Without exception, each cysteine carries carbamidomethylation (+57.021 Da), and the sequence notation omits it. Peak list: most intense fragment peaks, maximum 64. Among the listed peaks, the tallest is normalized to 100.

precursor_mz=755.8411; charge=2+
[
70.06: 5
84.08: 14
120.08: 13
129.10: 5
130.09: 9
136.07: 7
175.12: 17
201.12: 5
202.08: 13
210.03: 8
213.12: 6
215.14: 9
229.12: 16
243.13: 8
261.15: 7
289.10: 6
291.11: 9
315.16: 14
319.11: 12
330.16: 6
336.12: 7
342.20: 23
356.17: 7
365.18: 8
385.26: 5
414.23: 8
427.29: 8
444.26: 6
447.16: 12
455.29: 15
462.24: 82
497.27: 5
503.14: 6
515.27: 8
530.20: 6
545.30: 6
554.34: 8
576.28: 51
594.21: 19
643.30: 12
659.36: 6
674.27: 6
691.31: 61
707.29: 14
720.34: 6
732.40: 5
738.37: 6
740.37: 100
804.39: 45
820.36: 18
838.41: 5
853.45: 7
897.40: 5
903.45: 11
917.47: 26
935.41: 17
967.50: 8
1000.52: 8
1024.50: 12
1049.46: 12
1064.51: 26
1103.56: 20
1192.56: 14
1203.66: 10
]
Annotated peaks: P immonium at 70.06 | K-NH3 immonium at 84.08 | y1-H2O at 129.10 | y1-NH3 at 130.09 | internal-CQ at 289.10 | a3 at 291.11 | b3 at 319.11 | internal-LLD at 342.20 | y2 at 365.18 | b4 at 447.16 | y3 at 462.24 | y4 at 576.28 | b5 at 594.21 | y5-NH3 at 674.27 | y5 at 691.31 | b6 at 707.29 | y6 at 804.39 | b7 at 820.36 | y7 at 917.47 | b8 at 935.41 | y8-CH4SO at 1000.52 | b9 at 1049.46 | y8 at 1064.51 | y9 at 1192.56
Top hit: TGCQM[Oxidation]LLDNPW[Dioxidation]K
Confidence in the match: good, 90%
PTMs: oxidation on M5 and dioxidation on W11
Formula: C63H99N17O22S2
Theoretical neutral mass: 1509.6592 Da
Error: +5.6 ppm
Bond coverage: 8 of 11
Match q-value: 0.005
From protein: Ankyrin repeat domain-containing protein 55 (ANKRD55, Q3KP44)
Protein's organism: Homo sapiens
Neutral mass: 1509.668 Da
Residues whose order the peaks leave open: T1-C3, W11-K12

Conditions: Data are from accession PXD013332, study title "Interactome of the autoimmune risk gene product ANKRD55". Source organism: Homo sapiens. Sample details: strain: HEK293; material: cells; genotype: overexpression of FLAG-ANKRD55 isoform 001; extract: total protein extract, FLAG immunoprecipitate; method: nanoLC-MS/MS, LTQ Orbitrap XL, DDA CID. The peptides come from proteins digested with trypsin. MS/MS fragmentation: CID.